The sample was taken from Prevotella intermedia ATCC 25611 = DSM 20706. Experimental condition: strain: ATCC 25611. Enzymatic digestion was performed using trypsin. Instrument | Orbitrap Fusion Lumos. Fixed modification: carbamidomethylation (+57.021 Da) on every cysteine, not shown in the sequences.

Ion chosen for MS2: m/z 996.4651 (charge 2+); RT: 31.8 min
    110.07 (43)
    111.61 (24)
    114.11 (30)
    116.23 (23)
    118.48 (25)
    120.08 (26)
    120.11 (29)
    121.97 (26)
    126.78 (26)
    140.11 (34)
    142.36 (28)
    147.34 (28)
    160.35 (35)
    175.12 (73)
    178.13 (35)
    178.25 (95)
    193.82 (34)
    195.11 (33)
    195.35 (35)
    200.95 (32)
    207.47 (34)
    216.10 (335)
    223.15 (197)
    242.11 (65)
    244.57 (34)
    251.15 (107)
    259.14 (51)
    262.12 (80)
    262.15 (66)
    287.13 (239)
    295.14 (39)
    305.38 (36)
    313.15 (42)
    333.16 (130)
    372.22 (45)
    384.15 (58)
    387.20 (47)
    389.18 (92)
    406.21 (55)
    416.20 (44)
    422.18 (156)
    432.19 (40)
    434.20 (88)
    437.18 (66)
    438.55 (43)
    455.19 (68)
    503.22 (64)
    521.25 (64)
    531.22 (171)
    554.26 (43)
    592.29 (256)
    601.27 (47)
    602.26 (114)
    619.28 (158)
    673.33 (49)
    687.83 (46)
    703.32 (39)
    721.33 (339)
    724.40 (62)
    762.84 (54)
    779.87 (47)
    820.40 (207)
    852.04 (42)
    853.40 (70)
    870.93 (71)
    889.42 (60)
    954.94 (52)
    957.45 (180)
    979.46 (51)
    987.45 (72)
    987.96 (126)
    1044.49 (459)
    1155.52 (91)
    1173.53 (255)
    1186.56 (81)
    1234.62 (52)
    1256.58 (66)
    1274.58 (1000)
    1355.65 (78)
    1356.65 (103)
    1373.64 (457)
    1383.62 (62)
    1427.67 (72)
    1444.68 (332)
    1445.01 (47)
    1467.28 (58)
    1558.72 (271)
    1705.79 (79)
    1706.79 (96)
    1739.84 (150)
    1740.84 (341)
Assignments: 175.12 y1 +R | 262.15 y2 +S | 422.18 y3 +C | 521.25 y4 +V | 592.29 y5 +A | 721.33 y6 +E | 820.40 y7 +V | 957.45 y8 +H | 1044.49 y9 +S | 1173.53 y10 +E | 1274.58 y11 +T | 1373.64 y12 +V | 1444.68 y13 +A | 1558.72 y14 +N | 779.87 y14++ | 1705.79 y15 +F | 853.40 y15++ | 216.10 b3 +SGA | 287.13 b4 +A | 434.20 b5 +F | 619.28 b7 +NA | 703.32 y6-H2O | 416.20 b5-H2O | 531.22 b6-NH3 | 601.27 b7-H2O | 602.26 b7-NH3 | 1155.52 b12-NH3 | 1383.62 b14-NH3 | 259.14 a4 | 406.21 a5 | 987.45 parent-H2O++ | 987.96 parent-NH3++ | 262.12 FN internal | 333.16 AFN internal | 455.19 TESH internal | 110.07 imm H | 120.08 imm F | 1706.79 y15 M+1
Proposed peptides:
  SGAAFNAVTESHVEAVCSR: 99%
Modifications: only the fixed ones; Molecular formula: C82H130N26O30S; Matched intensity: 67%; Bond coverage: 16 of 18; Observed mass: 1990.916 Da